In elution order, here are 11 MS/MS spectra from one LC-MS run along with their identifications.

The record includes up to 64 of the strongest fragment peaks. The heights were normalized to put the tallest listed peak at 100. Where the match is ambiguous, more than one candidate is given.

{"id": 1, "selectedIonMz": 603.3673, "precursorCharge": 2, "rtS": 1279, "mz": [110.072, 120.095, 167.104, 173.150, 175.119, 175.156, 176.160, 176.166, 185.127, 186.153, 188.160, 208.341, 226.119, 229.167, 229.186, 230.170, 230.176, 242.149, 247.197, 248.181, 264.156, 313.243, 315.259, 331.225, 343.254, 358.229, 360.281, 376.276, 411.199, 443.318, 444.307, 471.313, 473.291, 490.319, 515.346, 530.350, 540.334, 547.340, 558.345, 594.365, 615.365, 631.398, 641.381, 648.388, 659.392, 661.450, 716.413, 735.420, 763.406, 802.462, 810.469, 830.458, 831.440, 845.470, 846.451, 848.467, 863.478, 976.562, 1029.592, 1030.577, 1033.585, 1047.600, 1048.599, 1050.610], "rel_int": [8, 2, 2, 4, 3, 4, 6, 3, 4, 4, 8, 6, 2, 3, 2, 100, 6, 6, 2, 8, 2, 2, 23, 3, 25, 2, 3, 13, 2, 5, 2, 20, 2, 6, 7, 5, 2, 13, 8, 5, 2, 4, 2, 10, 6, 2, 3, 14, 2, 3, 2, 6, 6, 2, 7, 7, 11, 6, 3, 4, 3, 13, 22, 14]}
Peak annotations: 376.276 [y1], 490.319 [y2], 547.340 [y3], 648.388 [y4], 735.420 [y5], 863.478 [y6], 343.254 [b1], 471.313 [b2], 558.345 [b3], 659.392 [b4], 716.413 [b5], 830.458 [b6], 473.291 [y2-NH3], 845.470 [y6-H2O], 846.451 [y6-NH3], 540.334 [b3-H2O], 641.381 [b4-H2O], 315.259 [a1], 443.318 [a2], 530.350 [a3], 631.398 [a4], 802.462 [a6], 594.365 [p-H2O++], 230.170 [tag ion]
Candidates:
- [TMT6plex]-LQSTGNK[TMT6plex] (99%)

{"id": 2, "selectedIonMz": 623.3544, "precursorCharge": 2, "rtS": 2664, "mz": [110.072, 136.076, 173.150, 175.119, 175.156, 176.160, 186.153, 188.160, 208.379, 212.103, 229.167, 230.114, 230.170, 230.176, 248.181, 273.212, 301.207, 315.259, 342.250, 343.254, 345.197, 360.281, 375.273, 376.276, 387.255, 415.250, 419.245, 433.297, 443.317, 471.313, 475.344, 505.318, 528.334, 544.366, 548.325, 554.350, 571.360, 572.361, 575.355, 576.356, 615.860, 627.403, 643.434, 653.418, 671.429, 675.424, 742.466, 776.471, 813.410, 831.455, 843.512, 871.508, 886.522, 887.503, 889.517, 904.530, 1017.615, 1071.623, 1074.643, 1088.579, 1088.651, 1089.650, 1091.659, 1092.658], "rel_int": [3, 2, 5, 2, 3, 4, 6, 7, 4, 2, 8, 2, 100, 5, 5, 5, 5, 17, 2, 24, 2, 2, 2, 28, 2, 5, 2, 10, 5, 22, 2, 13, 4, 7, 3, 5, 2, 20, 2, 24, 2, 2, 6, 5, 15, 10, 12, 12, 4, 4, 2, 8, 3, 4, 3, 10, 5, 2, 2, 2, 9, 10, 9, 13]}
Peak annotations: 376.276 [y1], 433.297 [y2], 548.325 [y3], 831.455 [y5], 301.207 [b1], 415.250 [b2], 813.410 [b5], 273.212 [a1], 387.255 [a2], 230.170 [tag ion]
Candidates:
- [TMT6plex]-ANPWDGK[TMT6plex] (90%)
Probable second peptide in the scan: [TMT6plex]-LQTVAEK[TMT6plex], 2+, precursor 623.89. Ions: 471.313 [b2], 505.318 [y2], 572.361 [b3], 576.356 [y3], 671.429 [b4], 675.424 [y4], 742.466 [b5], 776.471 [y5], 871.508 [b6], 904.530 [y6]

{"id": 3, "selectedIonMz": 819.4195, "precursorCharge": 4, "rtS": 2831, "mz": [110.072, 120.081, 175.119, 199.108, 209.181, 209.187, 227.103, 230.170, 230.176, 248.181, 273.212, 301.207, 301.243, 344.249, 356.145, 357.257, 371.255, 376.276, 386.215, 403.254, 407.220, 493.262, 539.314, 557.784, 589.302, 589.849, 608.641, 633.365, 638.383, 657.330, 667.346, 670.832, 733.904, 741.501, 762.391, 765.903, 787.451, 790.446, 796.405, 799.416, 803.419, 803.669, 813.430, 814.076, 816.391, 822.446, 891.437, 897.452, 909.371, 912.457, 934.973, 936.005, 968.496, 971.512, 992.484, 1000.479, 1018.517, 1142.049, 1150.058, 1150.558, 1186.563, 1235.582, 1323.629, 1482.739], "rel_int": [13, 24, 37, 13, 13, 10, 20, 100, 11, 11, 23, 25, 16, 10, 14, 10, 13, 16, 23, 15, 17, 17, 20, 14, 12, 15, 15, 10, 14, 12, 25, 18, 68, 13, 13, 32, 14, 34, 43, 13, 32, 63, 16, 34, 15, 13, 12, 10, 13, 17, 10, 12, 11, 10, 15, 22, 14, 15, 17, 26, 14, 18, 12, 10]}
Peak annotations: 175.119 [y1], 386.215 [y3], 813.430 [y7], 407.220 [y7++], 493.262 [y9++], 557.784 [y10++], 670.832 [y12++], 816.391 [y15++], 1235.582 [y24++], 301.207 [b1], 403.254 [b3++], 765.903 [b11++], 822.446 [b12++], 796.405 [y7-NH3], 897.452 [y8-NH3], 968.496 [y9-NH3], 1323.629 [y12-NH3], 741.501 [b3-CH4SO], 273.212 [a1], 803.419 [p-CH4SO++++], 356.145 [internal PEE], 120.081 [immonium F], 230.170 [tag ion], 803.669 [p-CH4SO++++ isotope]
Candidates:
- [TMT6plex]-AM[Oxidation]K[TMT6plex]PPGGESSNLFGSPEEATPSSRPNR (90%)

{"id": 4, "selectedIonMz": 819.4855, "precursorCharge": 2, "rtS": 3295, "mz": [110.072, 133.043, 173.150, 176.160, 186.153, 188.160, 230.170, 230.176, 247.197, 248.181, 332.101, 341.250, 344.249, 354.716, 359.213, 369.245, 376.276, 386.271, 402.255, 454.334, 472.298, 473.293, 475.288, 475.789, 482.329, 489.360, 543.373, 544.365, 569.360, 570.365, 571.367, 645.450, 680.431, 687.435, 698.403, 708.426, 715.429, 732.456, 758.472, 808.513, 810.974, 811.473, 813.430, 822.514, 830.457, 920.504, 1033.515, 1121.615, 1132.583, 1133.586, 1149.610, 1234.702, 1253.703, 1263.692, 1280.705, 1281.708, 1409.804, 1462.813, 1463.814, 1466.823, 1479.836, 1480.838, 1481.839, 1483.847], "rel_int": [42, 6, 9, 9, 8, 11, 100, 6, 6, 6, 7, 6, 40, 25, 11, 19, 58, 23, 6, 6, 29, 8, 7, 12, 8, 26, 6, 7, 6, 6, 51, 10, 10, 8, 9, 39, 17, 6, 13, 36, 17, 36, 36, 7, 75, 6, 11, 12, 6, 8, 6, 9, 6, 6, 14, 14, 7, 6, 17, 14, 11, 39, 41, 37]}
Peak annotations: 376.276 [y1], 489.360 [y2], 645.450 [y4], 808.513 [y5], 386.271 [b1], 715.429 [b4], 830.457 [b5], 1149.610 [b8], 482.329 [b2-NH3], 569.360 [b3-NH3], 698.403 [b4-NH3], 813.430 [b5-NH3], 1033.515 [b7-NH3], 1132.583 [b8-NH3], 687.435 [a4], 1121.615 [a8], 810.974 [p-NH3++], 230.170 [tag ion], 1133.586 [b8-NH3 isotope]
Candidates:
- [TMT6plex]-RLSEDYGVLK[TMT6plex] (99%)

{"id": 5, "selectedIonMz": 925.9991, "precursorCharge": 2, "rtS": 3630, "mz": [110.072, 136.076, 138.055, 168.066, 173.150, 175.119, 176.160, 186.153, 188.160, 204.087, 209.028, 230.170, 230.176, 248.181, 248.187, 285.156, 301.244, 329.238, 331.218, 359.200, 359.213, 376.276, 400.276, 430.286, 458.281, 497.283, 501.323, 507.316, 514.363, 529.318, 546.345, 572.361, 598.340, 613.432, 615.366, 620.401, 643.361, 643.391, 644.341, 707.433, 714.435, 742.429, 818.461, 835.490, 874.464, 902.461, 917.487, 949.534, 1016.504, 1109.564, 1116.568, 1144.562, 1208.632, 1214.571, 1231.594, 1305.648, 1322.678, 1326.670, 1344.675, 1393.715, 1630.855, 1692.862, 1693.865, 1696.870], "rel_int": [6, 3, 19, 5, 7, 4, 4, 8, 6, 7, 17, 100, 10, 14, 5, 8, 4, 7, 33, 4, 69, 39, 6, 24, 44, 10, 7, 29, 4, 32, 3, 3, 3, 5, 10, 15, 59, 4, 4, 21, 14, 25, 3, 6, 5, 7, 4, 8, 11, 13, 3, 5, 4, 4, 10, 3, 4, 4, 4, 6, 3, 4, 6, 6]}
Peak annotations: 376.276 [y1], 507.316 [y2], 620.401 [y3], 707.433 [y4], 835.490 [y5], 949.534 [y6], 1109.564 [y7], 1208.632 [y8], 1322.678 [y9], 1393.715 [y10], 359.213 [b1], 458.281 [b2], 529.318 [b3], 643.361 [b4], 742.429 [b5], 902.461 [b6], 1016.504 [b7], 1144.562 [b8], 1231.594 [b9], 1344.675 [b10], 818.461 [y5-NH3], 1305.648 [y9-NH3], 1214.571 [b9-NH3], 1326.670 [b10-H2O], 331.218 [a1], 430.286 [a2], 501.323 [a3], 615.366 [a4], 714.435 [a5], 874.464 [a6], 1116.568 [a8], 917.487 [p-NH3++], 285.156 [internal VAN], 230.170 [tag ion]
Candidates:
- [TMT6plex]-EVANVC[Carbamidomethyl]NQSLMK[TMT6plex] (99%)

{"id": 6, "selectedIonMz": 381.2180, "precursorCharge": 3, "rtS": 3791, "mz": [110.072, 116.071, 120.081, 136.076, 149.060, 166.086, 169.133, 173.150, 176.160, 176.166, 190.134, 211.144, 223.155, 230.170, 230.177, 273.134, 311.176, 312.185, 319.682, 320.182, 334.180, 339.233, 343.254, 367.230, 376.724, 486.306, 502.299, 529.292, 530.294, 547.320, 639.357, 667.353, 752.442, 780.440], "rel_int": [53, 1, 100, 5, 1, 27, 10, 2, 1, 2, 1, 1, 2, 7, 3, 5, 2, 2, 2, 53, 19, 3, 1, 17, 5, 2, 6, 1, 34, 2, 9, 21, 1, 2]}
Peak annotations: 166.086 [y1], 367.230 [b1], 530.294 [b2], 667.353 [b3], 334.180 [b3++], 780.440 [b4], 339.233 [a1], 502.299 [a2], 639.357 [a3], 752.442 [a4], 211.144 [internal IP], 110.072 [immonium H], 120.081 [immonium F], 136.076 [immonium Y], 230.170 [tag ion]
Candidates:
- [TMT6plex]-HYHIPVF (90%)

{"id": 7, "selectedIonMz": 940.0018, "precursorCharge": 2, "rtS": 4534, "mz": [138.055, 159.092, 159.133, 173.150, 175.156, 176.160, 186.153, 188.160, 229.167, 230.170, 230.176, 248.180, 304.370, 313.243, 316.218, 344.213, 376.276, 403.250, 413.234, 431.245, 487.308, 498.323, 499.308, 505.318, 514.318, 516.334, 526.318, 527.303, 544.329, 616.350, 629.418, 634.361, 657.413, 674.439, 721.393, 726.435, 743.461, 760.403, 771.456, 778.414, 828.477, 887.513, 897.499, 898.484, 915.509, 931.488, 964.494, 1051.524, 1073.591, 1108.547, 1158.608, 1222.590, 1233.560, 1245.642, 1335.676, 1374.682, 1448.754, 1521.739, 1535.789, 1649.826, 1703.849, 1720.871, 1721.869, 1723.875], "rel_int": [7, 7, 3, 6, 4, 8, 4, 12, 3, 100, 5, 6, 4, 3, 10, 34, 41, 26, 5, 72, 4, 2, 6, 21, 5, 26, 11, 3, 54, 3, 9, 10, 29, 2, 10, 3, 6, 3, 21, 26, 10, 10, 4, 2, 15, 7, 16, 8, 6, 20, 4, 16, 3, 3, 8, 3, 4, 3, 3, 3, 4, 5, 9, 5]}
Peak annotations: 376.276 [y1], 505.318 [y2], 634.361 [y3], 721.393 [y4], 778.414 [y5], 964.494 [y6], 1051.524 [y7], 1108.547 [y8], 1222.590 [y9], 1335.676 [y10], 1448.754 [y11], 1535.789 [y12], 344.213 [b1], 431.245 [b2], 544.329 [b3], 657.413 [b4], 771.456 [b5], 828.477 [b6], 915.509 [b7], 1158.608 [b9], 1245.642 [b10], 1374.682 [b11], 487.308 [y2-H2O], 616.350 [y3-H2O], 760.403 [y5-H2O], 413.234 [b2-H2O], 526.318 [b3-H2O], 527.303 [b3-NH3], 897.499 [b7-H2O], 898.484 [b7-NH3], 316.218 [a1], 403.250 [a2], 516.334 [a3], 629.418 [a4], 743.461 [a5], 887.513 [a7], 931.488 [p-NH3++], 159.092 [immonium W], 230.170 [tag ion]
Candidates:
- [TMT6plex]-NSLLNGSWGSEEK[TMT6plex] (99%)

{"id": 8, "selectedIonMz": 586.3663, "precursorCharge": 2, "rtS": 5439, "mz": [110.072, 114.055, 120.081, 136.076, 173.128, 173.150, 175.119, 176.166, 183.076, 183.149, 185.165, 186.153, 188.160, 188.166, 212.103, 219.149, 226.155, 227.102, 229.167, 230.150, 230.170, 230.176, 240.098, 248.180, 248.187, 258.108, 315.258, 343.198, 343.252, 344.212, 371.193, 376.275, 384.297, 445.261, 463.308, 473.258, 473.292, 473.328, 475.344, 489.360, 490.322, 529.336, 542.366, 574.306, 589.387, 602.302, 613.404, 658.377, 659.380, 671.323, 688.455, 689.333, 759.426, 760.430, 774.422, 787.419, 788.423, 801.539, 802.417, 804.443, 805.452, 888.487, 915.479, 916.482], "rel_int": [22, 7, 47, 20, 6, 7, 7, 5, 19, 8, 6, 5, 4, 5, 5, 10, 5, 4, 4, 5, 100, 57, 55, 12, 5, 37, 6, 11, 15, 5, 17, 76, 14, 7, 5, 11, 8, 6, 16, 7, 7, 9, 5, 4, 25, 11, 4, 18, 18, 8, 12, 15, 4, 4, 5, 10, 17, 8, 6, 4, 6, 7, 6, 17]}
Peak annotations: 376.275 [y1], 475.344 [y2], 589.387 [y3], 688.455 [y4], 801.539 [y5], 114.055 [b1], 258.108 [b3], 371.193 [b4], 183.076 [b2-H2O], 240.098 [b3-H2O], 343.198 [a4], 230.170 [tag ion]
Candidates:
- [Acetyl]-ASGILVNVK[TMT6plex] (99%)

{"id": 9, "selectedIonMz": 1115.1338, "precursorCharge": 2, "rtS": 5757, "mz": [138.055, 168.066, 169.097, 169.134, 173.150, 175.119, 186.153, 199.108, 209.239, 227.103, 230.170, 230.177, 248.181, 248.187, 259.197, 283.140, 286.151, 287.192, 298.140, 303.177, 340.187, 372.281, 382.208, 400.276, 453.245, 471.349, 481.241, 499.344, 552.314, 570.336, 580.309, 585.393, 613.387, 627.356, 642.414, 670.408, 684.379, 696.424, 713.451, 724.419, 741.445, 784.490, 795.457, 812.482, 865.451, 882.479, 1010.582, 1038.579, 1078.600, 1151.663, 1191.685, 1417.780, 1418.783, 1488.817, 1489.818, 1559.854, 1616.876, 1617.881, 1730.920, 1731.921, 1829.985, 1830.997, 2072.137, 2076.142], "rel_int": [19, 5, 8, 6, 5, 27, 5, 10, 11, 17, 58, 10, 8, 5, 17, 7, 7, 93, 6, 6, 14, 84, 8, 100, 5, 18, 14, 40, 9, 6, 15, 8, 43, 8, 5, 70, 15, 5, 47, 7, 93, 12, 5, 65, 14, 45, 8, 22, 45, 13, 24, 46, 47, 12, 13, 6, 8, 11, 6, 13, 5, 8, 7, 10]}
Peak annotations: 175.119 [y1], 303.177 [y3], 570.336 [y6], 627.356 [y7], 684.379 [y8], 882.479 [y10], 1078.600 [y12], 1191.685 [y13], 1417.780 [y15], 1488.817 [y16], 1559.854 [y17], 1616.876 [y18], 1730.920 [y19], 1829.985 [y20], 287.192 [b1], 400.276 [b2], 499.344 [b3], 613.387 [b4], 670.408 [b5], 741.445 [b6], 812.482 [b7], 1038.579 [b9], 1151.663 [b10], 286.151 [y3-NH3], 865.451 [y10-NH3], 724.419 [b6-NH3], 795.457 [b7-NH3], 259.197 [a1], 372.281 [a2], 471.349 [a3], 585.393 [a4], 642.414 [a5], 713.451 [a6], 784.490 [a7], 1010.582 [a9], 169.097 [internal AP], 199.108 [internal PT], 227.103 [internal PE], 283.140 [internal GGPA], 298.140 [internal APE], 340.187 [internal PEL], 481.241 [internal PTGGPA], 230.170 [tag ion], 1418.783 [y15 isotope], 1489.818 [y16 isotope], 1617.881 [y18 isotope], 1830.997 [y20 isotope]
Candidates:
- [TMT6plex]-GIVNGAAPELPVPTGGPAVGAR (99%)

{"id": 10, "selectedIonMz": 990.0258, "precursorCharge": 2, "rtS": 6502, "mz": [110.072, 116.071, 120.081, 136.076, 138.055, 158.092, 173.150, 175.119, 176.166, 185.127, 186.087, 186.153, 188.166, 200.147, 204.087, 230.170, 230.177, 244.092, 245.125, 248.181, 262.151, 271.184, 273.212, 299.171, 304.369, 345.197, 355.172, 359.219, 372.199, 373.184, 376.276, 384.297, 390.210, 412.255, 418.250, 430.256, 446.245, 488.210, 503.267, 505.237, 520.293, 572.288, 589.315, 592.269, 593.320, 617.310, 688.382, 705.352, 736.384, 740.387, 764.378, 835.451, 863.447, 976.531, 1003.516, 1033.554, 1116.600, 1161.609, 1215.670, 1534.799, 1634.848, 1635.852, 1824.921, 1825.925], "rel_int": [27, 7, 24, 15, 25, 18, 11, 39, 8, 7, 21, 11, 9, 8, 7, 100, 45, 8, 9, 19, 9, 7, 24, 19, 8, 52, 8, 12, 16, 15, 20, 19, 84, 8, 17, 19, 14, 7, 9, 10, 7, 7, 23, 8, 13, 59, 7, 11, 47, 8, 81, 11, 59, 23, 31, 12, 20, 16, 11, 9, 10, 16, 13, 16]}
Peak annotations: 175.119 [y1], 262.151 [y2], 390.210 [y3], 505.237 [y4], 592.269 [y5], 705.352 [y6], 1003.516 [y9], 1116.600 [y10], 1215.670 [y11], 1634.848 [y15], 345.197 [b1], 446.245 [b2], 503.267 [b3], 617.310 [b4], 764.378 [b5], 863.447 [b6], 976.531 [b7], 1033.554 [b8], 1161.609 [b9], 158.092 [y1-NH3], 245.125 [y2-NH3], 372.199 [y3-H2O], 373.184 [y3-NH3], 488.210 [y4-NH3], 418.250 [a2], 589.315 [a4], 736.384 [a5], 835.451 [a6], 186.087 [internal GQ], 244.092 [internal DQ], 299.171 [internal IGQ], 412.255 [internal IGQI], 120.081 [immonium F], 230.170 [tag ion], 1635.852 [y15 isotope]
Candidates:
- [TMT6plex]-DTGNFVIGQILSDQSR (99%)

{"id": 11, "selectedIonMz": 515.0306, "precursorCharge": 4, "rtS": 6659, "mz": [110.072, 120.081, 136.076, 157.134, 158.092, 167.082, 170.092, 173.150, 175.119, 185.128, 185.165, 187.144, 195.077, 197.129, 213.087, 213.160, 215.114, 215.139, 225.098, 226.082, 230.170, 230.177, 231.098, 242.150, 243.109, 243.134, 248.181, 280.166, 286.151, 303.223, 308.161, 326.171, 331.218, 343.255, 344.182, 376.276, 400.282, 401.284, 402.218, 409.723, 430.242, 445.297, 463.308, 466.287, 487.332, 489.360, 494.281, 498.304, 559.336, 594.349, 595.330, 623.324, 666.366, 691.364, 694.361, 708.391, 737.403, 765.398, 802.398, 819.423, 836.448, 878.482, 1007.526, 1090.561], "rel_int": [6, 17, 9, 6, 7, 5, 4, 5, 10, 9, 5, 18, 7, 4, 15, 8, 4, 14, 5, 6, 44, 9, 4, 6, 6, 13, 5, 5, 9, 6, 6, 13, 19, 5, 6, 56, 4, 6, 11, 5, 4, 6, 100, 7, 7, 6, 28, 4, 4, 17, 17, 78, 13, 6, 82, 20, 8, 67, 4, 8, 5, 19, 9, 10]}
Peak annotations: 376.276 [y1], 463.308 [y2], 594.349 [y3], 708.391 [y4], 836.448 [y5], 331.218 [b1], 494.281 [b2], 623.324 [b3], 694.361 [b4], 765.398 [b5], 878.482 [b6], 1007.526 [b7], 445.297 [y2-H2O], 691.364 [y4-NH3], 819.423 [y5-NH3], 409.723 [y5-H2O++], 1090.561 [b8-H2O], 303.223 [a1], 466.287 [a2], 595.330 [a3], 666.366 [a4], 737.403 [a5], 157.134 [internal AL-CO], 185.128 [internal AL], 187.144 [internal TI-CO], 197.129 [internal TI-H2O], 213.087 [internal ET-H2O], 215.114 [internal QN-CO], 215.139 [internal TI], 231.098 [internal ET], 242.150 [internal IQ], 243.109 [internal QN], 243.134 [internal LE], 326.171 [internal LET-H2O], 344.182 [internal LET], 136.076 [immonium Y], 230.170 [tag ion]
Candidates:
- [TMT6plex]-TYEAALETIQNMSK[TMT6plex] (99%)

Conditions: The biological material was derived from Homo sapiens. Conditions of this sample: run type: fraction series; material: cells; fraction: 5. Digested with trypsin. Precursors were fragmented using HCD; instrument: Q Exactive HF.